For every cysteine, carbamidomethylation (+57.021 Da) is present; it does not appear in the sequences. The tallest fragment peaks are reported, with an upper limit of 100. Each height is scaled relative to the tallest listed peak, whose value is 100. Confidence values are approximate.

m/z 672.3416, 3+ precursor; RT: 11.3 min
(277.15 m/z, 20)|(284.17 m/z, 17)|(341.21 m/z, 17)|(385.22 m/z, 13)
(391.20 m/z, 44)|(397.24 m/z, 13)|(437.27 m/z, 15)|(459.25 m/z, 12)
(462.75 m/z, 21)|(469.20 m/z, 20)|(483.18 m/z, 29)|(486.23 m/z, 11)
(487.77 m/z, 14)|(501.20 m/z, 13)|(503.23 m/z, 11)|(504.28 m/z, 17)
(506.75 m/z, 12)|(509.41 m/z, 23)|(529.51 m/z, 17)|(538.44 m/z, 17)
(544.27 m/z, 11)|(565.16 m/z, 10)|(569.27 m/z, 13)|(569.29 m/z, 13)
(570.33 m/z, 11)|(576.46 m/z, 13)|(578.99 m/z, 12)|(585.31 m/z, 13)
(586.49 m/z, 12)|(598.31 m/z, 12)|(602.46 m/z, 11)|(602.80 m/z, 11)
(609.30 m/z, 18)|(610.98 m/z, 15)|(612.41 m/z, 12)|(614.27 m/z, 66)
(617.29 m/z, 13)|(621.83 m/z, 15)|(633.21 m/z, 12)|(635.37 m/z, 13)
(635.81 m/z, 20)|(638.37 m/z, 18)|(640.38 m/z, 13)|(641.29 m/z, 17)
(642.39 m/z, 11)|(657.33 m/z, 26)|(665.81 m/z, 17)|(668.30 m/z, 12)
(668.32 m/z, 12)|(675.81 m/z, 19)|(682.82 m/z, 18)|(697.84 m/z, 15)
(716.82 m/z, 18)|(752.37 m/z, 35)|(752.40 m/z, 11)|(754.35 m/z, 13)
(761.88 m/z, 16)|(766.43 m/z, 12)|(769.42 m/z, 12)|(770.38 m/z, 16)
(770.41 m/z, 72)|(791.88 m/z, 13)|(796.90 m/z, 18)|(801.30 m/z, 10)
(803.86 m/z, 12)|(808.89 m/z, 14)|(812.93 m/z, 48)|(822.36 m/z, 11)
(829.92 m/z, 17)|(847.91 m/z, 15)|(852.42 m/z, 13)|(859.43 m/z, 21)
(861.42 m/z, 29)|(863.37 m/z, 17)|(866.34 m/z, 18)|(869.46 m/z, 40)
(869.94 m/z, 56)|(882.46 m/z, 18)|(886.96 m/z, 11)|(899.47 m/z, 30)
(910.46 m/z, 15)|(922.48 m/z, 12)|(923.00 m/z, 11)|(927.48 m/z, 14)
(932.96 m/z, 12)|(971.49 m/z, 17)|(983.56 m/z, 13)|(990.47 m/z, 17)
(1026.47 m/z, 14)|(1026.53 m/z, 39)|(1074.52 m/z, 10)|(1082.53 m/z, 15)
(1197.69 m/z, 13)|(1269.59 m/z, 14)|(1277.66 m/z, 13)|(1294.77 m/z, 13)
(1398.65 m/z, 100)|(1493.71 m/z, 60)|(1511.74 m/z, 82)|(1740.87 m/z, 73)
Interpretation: YLNILENEQQLNSATHK
P(correct): 0.99
Calculated monoisotopic mass: 2014.0120 Da
Mass error: -4.5 ppm
Share of listed intensity explained: 32%
Bonds covered: 10 of 16
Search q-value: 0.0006
Organism: Mus musculus
Measured neutral mass: 2014.003 Da
Specificity: one end was not made by the enzyme
Marked peaks:
m/z 284.17: y2+
m/z 385.22: y3+
m/z 657.33: y6+
m/z 770.41: y7+
m/z 1026.53: y9+
m/z 1269.59: y11+
m/z 1398.65: y12+
m/z 1511.74: y13+
m/z 812.93: y14++
m/z 869.94: y15++
m/z 391.20: b3+
m/z 504.28: b4+
m/z 752.40: y7-H2O+
m/z 569.29: y10-H2O++
m/z 1493.71: y13-H2O+
m/z 861.42: y15-NH3++
m/z 971.49: b8-H2O+

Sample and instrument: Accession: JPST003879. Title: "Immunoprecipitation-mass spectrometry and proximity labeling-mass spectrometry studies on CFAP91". The analysed material came from Mus musculus. The sample: method: nanoLC-MS/MS, timsTOF Pro. The digestion used trypsin.